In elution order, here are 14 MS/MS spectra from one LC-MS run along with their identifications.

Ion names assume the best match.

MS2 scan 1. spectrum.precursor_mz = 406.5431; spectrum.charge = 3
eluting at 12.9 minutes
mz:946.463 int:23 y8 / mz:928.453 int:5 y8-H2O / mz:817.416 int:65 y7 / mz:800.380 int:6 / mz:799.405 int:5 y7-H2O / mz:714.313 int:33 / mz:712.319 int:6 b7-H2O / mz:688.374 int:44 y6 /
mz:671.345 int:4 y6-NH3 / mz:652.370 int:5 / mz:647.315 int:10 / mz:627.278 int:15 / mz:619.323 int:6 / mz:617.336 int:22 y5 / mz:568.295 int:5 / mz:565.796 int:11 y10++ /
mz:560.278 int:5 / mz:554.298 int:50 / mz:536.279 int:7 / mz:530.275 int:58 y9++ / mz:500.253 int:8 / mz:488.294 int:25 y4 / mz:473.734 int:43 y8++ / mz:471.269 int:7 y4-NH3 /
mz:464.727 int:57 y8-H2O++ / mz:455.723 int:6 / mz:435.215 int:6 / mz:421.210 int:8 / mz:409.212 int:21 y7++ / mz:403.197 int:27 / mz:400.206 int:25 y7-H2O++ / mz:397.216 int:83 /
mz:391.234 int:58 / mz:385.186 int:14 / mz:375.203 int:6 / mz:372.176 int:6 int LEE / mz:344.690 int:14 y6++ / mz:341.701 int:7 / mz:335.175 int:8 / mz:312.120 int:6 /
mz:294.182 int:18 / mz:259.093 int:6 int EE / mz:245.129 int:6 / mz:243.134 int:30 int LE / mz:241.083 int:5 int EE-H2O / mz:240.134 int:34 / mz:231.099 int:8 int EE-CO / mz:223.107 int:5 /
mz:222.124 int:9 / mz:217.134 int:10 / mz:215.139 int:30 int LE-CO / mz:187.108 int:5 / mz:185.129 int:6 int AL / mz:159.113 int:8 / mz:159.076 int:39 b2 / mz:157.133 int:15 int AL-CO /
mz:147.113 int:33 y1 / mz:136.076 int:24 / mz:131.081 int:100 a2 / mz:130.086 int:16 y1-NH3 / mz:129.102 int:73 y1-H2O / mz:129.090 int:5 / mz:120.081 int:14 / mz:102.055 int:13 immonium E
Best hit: SALEEAENARK
Estimated probability: 99%
Error: +2.2 ppm
Share of listed intensity explained: 61%

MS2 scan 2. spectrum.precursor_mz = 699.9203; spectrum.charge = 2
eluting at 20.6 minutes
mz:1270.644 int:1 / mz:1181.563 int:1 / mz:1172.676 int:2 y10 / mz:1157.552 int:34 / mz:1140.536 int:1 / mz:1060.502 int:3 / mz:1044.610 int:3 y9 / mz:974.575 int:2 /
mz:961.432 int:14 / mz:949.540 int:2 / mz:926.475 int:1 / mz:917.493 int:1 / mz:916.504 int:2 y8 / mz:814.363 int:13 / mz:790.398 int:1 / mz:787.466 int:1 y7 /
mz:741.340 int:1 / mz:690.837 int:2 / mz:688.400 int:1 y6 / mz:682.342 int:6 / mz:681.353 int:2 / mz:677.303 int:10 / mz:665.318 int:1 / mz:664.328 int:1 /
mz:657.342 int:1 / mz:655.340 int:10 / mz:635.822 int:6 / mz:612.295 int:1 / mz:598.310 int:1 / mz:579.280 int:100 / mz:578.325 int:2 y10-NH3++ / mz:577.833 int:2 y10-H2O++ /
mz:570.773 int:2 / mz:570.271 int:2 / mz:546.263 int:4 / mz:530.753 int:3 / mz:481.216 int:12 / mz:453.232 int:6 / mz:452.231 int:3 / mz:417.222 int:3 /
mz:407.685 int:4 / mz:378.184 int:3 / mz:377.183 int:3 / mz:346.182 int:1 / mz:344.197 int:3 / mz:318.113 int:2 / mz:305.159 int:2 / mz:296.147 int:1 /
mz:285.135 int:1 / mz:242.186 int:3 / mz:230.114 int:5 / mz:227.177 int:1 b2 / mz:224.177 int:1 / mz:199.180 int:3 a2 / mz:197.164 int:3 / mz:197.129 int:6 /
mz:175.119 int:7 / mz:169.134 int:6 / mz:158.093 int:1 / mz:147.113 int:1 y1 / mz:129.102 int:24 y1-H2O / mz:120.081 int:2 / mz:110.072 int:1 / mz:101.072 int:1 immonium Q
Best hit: IIQKEVLNNLSK
Estimated probability: 90%
Error: +1.3 ppm
Share of listed intensity explained: 12%
Further peaks fit a co-eluting peptide: KIPVFHMEAGNR, charge 2, m/z 699.87; its peaks: y1 175.12 | b2 242.19 | y3 346.18 | y4 417.22 | y5 546.26 | y6 677.30 | y7 814.36 | y8 961.43 | y9 1060.50 | y10 1157.55 | y11 1270.64

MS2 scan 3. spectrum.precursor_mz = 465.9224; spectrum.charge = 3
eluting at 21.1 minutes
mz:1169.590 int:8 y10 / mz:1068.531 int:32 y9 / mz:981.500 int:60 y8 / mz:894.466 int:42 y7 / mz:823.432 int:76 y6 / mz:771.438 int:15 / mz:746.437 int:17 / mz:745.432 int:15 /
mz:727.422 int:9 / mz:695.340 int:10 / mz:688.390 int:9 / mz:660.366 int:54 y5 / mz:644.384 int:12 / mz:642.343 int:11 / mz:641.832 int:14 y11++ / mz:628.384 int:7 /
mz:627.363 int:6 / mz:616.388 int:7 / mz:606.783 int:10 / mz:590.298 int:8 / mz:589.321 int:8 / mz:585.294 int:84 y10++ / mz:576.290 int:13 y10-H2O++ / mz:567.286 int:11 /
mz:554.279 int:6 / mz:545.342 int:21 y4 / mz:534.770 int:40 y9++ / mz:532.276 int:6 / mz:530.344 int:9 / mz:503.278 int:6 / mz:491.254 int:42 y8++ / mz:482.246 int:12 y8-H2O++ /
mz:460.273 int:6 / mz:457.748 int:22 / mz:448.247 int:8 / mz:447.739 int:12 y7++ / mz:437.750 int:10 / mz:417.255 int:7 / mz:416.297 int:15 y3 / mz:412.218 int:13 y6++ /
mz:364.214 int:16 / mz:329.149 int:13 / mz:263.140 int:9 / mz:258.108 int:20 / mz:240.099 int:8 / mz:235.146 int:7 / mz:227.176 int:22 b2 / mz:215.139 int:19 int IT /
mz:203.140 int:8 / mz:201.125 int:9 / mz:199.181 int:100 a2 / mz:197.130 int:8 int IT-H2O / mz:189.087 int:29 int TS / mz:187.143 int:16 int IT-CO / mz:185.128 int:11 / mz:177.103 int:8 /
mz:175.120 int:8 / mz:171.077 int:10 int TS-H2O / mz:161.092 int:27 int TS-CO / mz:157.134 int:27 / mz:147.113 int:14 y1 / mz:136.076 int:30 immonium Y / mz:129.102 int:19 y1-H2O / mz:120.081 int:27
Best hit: IITSSAYDELRK
Estimated probability: 99%
Error: +3.5 ppm
Share of listed intensity explained: 67%

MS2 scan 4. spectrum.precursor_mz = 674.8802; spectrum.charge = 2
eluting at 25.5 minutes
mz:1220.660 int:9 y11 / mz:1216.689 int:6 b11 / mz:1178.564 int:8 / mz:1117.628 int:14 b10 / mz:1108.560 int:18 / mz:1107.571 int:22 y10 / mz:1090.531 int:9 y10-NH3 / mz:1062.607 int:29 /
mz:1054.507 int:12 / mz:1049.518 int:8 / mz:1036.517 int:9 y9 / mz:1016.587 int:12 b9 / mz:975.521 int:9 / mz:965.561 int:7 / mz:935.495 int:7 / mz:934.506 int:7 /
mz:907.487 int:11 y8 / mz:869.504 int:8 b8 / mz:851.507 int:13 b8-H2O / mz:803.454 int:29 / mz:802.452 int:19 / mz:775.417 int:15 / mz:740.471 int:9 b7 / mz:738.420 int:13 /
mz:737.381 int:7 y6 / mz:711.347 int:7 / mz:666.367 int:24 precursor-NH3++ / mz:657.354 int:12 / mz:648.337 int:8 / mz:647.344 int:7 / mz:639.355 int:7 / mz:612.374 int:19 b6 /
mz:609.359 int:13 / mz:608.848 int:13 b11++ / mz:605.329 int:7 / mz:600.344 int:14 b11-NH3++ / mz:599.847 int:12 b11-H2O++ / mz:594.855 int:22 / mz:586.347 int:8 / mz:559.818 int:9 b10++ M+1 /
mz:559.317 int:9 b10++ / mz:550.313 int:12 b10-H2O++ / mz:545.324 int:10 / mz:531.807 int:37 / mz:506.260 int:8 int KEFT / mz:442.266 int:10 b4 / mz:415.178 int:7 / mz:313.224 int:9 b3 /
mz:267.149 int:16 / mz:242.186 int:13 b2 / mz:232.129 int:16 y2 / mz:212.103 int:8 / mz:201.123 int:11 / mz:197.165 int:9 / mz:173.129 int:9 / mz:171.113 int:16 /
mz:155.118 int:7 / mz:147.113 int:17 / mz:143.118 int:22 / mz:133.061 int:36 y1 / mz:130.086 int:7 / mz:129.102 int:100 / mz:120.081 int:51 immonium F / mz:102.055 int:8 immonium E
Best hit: KLAEGLKEFTVN
Estimated probability: 99%
Error: +4.5 ppm
Share of listed intensity explained: 42%

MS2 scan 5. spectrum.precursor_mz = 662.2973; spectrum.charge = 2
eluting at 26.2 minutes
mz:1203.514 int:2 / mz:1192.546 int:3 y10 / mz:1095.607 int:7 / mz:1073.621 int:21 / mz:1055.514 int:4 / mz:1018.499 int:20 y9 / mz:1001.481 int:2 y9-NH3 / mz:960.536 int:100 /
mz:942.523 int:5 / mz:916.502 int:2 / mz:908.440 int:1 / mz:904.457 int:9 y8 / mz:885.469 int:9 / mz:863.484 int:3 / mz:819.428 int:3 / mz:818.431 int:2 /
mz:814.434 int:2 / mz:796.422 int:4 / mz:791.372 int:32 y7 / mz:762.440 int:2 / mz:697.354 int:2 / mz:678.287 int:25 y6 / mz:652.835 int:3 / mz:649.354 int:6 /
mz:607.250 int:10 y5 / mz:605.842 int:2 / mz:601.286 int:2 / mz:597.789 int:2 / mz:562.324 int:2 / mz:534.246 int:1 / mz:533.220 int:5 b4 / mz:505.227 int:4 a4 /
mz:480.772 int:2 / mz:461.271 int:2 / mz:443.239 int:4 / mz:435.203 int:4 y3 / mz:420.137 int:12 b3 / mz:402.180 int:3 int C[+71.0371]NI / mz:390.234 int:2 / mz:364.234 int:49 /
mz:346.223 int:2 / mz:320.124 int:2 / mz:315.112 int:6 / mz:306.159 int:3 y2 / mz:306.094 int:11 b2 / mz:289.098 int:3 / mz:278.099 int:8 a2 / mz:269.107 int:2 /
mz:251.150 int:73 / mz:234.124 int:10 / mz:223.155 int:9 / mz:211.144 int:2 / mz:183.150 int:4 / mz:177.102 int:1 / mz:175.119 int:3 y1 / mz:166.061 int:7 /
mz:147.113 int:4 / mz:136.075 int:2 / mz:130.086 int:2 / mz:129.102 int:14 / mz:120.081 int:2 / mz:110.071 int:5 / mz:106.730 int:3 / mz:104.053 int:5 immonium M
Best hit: MC[+71.0371]NIIAGDEMR
Estimated probability: 90%
Further peaks fit a co-eluting peptide: LHIPTISTAGSVK, charge 2, m/z 662.39; its peaks: y1 147.11 | b2 251.15 | b3 364.23 | y4 390.23 | y5 461.27 | y6 562.32 | y7 649.35 | y8 762.44 | y9 863.48 | y10 960.54 | y11 1073.62

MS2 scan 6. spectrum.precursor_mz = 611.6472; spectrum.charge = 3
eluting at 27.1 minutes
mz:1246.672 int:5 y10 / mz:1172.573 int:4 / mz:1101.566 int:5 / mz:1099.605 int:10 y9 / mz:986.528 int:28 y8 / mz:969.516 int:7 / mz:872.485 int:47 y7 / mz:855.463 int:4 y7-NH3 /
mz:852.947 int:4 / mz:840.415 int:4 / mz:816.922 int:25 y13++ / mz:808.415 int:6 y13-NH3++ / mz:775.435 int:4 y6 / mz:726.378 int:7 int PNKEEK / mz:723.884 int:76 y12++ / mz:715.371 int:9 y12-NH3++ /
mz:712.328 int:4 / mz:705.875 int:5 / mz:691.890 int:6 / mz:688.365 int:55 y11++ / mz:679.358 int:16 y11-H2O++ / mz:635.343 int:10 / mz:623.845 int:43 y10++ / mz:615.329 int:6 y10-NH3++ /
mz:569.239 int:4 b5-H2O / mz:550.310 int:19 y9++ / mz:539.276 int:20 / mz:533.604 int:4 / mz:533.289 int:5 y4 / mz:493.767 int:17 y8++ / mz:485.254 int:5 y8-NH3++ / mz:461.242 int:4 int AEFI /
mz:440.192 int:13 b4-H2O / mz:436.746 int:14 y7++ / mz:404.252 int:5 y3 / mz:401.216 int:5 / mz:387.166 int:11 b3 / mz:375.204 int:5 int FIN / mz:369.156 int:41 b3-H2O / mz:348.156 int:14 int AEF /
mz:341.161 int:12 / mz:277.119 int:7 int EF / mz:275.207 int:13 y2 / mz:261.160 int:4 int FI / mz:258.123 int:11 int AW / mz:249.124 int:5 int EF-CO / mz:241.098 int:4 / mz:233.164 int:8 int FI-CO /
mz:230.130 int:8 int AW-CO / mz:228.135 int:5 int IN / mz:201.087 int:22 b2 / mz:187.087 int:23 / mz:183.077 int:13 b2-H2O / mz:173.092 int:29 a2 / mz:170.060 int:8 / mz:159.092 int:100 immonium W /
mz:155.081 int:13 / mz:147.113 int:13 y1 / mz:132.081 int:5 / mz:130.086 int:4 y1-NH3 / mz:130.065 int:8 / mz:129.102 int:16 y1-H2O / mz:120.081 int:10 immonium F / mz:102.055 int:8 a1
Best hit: EAWAEFINPNKEEKK
Estimated probability: 99%
Error: +5.1 ppm
Share of listed intensity explained: 84%

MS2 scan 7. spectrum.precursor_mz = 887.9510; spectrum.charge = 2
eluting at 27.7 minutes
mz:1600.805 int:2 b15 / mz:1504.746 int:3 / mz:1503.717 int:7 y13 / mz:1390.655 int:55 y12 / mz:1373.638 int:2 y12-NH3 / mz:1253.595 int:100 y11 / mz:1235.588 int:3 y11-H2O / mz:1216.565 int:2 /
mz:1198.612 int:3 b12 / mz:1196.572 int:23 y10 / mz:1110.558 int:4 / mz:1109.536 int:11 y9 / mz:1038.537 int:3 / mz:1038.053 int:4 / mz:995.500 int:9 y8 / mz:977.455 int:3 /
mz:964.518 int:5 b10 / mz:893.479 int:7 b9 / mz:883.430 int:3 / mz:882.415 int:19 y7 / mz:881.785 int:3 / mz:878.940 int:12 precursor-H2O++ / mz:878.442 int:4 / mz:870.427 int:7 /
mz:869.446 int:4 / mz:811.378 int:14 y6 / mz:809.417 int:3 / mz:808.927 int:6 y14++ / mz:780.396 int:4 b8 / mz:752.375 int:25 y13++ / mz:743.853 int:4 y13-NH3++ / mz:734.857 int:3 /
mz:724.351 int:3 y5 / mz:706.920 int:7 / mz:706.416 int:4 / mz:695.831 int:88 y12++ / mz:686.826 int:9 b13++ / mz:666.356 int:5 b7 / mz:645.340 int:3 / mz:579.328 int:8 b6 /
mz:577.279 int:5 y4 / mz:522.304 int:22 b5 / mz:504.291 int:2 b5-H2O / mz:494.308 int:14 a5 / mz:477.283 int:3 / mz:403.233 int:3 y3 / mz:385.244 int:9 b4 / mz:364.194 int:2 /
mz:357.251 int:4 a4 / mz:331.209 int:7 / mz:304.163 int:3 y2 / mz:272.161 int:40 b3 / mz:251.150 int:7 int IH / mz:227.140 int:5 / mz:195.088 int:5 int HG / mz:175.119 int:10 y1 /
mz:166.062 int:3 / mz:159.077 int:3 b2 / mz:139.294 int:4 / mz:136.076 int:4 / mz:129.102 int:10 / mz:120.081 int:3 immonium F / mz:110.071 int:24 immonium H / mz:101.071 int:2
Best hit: SAIIHGSNLASFC[+71.0371]VER
Estimated probability: 90%

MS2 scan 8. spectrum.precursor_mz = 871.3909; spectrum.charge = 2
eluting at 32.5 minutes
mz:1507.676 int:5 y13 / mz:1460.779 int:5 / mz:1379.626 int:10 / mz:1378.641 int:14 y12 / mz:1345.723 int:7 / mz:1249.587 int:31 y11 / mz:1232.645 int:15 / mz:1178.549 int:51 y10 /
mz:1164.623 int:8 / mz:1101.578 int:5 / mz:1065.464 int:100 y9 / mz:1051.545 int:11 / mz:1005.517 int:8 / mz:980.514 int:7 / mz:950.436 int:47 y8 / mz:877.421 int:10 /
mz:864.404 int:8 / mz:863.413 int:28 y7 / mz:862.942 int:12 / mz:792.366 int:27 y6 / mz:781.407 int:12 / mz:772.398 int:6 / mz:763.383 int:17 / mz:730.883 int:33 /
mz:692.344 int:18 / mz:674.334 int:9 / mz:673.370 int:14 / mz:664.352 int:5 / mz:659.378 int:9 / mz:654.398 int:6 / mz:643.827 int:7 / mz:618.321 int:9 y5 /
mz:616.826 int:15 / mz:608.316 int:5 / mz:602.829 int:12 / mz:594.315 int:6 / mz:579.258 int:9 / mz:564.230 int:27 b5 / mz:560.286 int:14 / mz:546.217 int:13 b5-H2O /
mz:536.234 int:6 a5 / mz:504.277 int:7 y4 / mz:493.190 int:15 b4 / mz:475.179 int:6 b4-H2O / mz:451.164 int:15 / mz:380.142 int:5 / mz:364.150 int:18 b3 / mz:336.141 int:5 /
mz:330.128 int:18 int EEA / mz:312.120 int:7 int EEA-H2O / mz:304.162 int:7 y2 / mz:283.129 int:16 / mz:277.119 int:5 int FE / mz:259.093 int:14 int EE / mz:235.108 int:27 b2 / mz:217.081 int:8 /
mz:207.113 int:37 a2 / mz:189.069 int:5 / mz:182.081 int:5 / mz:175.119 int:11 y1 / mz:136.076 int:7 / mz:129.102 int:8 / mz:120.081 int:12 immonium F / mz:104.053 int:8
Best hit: SFEEAIDSAC[+71.0371]NSIER
Estimated probability: 90%

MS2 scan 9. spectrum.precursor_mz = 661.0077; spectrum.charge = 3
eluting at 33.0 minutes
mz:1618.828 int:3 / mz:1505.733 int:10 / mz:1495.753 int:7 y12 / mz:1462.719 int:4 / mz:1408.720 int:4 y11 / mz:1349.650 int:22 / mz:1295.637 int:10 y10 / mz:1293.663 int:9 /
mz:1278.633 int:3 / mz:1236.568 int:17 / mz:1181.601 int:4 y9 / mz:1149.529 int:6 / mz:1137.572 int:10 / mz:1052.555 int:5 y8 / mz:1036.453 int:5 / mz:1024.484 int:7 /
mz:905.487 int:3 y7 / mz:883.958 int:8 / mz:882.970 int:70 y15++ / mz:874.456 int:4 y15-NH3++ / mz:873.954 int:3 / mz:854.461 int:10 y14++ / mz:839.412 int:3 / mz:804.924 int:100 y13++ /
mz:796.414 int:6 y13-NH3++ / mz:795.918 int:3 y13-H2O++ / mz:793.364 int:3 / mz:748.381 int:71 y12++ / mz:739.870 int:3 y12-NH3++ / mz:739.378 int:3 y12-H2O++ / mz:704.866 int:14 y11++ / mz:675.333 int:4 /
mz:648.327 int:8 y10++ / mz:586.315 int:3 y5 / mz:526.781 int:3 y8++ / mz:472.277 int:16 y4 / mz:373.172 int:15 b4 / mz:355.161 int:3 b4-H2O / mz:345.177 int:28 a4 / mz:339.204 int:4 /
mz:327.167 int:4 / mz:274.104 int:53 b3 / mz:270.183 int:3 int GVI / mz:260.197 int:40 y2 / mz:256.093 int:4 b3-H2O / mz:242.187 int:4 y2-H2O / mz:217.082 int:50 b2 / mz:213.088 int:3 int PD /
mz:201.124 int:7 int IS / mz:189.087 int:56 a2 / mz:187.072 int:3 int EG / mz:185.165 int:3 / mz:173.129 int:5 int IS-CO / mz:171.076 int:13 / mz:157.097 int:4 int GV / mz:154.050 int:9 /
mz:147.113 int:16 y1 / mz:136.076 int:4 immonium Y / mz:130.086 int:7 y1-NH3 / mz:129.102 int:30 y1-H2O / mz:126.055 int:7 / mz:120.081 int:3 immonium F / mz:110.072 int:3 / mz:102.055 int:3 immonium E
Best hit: SEGVISLNEFRYNPDLK
Estimated probability: 99%
Error: +3.0 ppm
Share of listed intensity explained: 81%

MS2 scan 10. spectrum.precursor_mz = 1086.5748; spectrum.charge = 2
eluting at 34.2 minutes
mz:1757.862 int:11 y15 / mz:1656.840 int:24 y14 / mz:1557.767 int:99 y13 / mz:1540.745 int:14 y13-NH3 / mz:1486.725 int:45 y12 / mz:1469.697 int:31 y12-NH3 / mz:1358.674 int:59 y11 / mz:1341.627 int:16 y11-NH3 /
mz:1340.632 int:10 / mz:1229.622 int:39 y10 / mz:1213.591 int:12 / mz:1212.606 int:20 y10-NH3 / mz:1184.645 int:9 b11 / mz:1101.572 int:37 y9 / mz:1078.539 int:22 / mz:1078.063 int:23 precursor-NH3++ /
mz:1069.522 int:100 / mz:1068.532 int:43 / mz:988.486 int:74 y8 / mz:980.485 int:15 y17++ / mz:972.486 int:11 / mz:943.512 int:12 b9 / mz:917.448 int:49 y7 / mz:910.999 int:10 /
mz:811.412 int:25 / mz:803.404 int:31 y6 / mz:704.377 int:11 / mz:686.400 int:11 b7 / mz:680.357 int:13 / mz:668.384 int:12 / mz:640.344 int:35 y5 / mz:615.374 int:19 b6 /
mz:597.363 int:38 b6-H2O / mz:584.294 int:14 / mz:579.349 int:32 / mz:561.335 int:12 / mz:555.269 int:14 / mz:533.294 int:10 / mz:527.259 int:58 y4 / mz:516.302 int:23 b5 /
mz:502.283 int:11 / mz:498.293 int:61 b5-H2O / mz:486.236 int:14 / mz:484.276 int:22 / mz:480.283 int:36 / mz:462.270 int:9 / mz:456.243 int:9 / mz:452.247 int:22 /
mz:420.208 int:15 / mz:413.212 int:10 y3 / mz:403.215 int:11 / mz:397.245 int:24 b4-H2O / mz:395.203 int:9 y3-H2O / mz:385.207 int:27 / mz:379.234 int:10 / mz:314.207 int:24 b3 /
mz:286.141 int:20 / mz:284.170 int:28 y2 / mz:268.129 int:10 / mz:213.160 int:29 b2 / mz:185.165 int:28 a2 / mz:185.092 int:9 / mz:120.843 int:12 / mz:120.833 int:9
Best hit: VITTTVAQEQLANYINEHK
Estimated probability: 99%
Error: +5.9 ppm
Share of listed intensity explained: 63%

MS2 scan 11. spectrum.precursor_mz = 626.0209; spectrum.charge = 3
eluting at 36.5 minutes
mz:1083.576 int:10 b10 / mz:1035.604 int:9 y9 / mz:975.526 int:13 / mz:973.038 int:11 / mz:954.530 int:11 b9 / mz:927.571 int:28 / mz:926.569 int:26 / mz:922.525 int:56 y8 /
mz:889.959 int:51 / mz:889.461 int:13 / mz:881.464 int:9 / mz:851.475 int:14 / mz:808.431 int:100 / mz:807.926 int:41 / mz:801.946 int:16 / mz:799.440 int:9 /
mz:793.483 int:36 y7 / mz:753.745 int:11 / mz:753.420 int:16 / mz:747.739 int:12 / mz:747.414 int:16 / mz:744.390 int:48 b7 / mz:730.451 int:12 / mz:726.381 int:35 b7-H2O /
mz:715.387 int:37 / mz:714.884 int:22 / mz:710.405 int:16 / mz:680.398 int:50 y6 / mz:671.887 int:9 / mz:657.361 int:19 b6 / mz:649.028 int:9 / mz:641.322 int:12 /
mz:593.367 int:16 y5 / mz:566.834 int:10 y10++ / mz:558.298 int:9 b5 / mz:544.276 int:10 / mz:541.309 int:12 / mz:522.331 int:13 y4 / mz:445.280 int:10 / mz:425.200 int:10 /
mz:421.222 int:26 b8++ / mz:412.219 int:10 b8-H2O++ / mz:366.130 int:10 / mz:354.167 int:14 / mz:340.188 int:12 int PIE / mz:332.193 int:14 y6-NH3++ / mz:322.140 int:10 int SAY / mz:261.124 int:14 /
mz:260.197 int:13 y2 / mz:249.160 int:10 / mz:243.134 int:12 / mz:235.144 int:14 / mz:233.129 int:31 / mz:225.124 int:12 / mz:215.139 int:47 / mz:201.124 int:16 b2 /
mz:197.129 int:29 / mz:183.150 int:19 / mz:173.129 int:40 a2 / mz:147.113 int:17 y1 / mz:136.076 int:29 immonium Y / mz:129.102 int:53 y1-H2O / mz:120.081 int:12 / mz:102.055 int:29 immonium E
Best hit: SINKDVSPIELSAYVLK
Estimated probability: 99%
Error: +3.0 ppm
Share of listed intensity explained: 43%

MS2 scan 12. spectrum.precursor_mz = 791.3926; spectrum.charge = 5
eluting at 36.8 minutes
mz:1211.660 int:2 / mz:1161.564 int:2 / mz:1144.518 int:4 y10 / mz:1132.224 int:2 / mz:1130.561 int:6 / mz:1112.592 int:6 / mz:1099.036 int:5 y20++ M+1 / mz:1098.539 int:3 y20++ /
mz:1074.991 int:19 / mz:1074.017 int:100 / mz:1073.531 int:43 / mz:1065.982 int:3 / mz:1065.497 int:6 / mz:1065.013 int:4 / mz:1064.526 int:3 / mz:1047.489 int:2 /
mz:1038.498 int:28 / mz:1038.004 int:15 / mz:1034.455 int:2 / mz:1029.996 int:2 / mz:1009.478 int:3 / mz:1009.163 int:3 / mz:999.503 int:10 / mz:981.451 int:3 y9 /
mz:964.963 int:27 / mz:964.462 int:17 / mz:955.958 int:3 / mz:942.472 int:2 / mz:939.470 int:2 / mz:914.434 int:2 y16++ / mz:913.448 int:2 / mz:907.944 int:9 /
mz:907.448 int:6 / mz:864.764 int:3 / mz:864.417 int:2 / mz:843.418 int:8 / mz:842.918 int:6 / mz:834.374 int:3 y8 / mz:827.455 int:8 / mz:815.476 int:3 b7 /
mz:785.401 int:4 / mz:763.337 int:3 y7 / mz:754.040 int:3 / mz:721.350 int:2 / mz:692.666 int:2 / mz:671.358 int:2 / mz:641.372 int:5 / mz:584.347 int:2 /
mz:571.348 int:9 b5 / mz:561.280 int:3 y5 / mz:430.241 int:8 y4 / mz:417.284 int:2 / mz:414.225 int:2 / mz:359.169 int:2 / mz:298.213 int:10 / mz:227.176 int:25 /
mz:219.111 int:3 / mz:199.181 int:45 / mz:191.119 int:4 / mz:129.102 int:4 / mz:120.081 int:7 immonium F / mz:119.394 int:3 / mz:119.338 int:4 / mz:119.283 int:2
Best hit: KVTELPFNGDDFSVAHPALSPDETKLYFASDMPGTR
Estimated probability: 90%
Error: +7.0 ppm
Share of listed intensity explained: 10%
Further peaks fit a co-eluting peptide: LIAFNEDTQEVIGDWGPRPSK, charge 3, m/z 791.40; its peaks: b2 227.18 | b3 298.21 | y6 641.37 | y7 827.46 | y9 999.50 | y10 1112.59 | y11 1211.66

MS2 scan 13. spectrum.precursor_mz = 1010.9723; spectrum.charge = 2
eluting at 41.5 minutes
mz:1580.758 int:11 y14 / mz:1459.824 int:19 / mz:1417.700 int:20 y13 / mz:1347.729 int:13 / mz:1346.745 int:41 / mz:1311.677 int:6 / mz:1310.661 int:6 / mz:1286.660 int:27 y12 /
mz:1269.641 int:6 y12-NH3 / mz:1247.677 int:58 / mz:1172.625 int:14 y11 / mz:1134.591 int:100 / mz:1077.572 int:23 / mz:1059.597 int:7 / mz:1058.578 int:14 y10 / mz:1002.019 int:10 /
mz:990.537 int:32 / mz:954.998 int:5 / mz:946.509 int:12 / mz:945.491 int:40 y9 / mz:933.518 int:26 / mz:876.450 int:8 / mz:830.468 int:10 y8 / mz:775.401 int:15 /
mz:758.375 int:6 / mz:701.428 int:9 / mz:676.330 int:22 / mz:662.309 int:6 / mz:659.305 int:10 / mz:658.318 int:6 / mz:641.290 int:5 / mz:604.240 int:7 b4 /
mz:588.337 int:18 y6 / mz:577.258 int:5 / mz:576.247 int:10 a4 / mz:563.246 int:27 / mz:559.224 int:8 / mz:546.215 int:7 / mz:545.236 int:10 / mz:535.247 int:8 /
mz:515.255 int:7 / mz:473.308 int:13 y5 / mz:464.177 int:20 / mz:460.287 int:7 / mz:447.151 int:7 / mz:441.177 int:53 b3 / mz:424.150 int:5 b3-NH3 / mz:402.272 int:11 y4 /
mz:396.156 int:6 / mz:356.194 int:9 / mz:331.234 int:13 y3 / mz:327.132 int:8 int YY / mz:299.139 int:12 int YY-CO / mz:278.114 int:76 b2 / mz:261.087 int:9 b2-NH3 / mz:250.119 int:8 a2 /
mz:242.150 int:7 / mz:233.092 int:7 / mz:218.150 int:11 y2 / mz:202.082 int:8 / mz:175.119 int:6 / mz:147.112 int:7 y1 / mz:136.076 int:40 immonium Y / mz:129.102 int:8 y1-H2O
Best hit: YNYYMNNLDEIDAALAK
Estimated probability: 99%
Error: +2.6 ppm
Share of listed intensity explained: 43%

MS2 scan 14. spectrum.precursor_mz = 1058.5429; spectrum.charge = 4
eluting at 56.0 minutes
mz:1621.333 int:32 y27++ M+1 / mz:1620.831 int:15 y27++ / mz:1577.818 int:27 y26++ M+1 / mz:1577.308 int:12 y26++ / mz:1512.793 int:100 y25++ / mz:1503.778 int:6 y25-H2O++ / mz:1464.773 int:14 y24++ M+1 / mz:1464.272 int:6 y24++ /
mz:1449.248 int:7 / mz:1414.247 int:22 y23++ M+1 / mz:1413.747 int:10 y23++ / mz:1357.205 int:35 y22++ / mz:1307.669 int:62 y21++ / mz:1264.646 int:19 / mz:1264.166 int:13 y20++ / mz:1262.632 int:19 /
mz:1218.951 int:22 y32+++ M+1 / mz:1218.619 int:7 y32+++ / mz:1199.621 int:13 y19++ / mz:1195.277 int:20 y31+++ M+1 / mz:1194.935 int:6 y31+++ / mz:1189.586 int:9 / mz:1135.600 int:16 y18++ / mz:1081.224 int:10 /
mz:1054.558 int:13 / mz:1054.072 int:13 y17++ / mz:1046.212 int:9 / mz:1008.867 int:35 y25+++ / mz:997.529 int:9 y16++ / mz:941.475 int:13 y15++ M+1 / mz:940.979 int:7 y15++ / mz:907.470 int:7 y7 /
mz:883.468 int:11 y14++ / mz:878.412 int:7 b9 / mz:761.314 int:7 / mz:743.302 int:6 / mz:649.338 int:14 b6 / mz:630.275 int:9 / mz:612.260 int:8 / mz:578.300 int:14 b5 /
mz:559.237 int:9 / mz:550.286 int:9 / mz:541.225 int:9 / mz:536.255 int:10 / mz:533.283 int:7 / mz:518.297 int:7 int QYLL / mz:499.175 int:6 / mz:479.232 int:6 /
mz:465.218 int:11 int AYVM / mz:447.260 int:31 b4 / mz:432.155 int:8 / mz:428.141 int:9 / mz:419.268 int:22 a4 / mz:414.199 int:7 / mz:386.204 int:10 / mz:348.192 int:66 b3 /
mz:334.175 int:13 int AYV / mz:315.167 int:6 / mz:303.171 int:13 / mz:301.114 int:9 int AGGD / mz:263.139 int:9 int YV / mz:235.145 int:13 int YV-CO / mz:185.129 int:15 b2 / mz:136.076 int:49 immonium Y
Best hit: LAYVMAGGDLSEPTLVSEQYLLDLEREAFLSLC[+71.0371]TERK
Estimated probability: 90%

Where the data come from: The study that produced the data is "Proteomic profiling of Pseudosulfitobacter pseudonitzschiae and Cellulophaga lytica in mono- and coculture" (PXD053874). The study covers Cellulophaga lytica and Pseudosulfitobacter pseudonitzschiae. The study examines how coculture on agar affects the proteomes of the marine bacteria Pseudosulfitobacter pseudonitzschiae SW and Cellulophaga lytica PlyA2, which interact through microbial hitchhiking. Monocultures of each strain and cocultures were grown on rich marine agar, with four biological replicate plates per condition, and analysed by label-free shotgun proteomics. Digestion protease: trypsin. Setup: Orbitrap Exploris 480, HCD.